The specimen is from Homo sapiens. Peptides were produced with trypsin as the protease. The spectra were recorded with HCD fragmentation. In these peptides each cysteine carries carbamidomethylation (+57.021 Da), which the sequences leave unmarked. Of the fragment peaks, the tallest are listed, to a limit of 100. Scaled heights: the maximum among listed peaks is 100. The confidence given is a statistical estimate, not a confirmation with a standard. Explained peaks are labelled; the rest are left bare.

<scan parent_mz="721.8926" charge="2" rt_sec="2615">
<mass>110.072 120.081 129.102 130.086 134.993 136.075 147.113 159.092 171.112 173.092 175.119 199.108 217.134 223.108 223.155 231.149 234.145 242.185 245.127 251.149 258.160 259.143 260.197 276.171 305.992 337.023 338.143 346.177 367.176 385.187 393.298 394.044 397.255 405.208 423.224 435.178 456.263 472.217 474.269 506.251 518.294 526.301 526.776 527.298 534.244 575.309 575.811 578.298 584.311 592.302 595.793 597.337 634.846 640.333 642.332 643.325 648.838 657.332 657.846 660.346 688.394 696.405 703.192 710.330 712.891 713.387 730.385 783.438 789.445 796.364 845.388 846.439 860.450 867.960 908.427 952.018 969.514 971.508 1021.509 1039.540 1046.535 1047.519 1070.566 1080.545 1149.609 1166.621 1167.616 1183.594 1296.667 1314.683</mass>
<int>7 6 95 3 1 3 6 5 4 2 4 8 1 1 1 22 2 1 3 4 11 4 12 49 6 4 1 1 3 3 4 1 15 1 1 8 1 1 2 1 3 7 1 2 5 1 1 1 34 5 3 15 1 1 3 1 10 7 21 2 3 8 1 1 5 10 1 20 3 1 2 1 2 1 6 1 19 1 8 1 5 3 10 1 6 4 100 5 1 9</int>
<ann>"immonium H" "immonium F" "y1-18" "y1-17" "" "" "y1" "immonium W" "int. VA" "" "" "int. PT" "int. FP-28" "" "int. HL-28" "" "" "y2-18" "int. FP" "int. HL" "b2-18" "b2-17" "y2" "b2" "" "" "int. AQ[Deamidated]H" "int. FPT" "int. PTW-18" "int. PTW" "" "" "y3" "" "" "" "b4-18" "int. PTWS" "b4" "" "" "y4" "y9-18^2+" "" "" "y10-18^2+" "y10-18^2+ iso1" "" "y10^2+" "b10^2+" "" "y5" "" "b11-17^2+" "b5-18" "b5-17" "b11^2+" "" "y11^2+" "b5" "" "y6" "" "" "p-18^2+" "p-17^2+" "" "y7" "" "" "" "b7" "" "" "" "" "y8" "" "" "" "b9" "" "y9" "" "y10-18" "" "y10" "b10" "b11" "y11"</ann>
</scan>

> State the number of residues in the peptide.
12 residues in total.

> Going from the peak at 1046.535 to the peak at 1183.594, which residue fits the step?
The spacing comes out at 137.059. That corresponds to histidine (H), residue mass 137.059.

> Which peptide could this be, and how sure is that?
KFPTWSVAQ[Deamidated]HLK (99%)

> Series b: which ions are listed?
b2, b4, b5, b7, b9, b10 and b11.